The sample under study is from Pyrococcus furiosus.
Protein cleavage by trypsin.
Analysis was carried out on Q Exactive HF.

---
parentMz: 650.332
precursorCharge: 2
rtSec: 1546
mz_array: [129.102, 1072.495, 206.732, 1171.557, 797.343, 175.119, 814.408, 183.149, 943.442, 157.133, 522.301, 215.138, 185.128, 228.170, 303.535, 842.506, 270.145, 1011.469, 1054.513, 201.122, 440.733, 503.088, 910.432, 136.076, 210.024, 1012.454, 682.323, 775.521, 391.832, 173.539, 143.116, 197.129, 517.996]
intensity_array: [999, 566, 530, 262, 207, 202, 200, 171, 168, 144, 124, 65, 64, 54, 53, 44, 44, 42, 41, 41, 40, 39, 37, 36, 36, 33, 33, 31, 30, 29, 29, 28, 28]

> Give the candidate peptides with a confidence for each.
KVEEYEAYIR, confident, 99%

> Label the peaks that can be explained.
y8 at 1072.495, y9 at 1171.557, y1 at 175.119, y6 at 814.408, y7 at 943.442, y4 at 522.301, b2 at 228.170, immonium Y at 136.076, b8 at 1012.454

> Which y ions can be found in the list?
y1, y4, y6, y7, y8 and y9.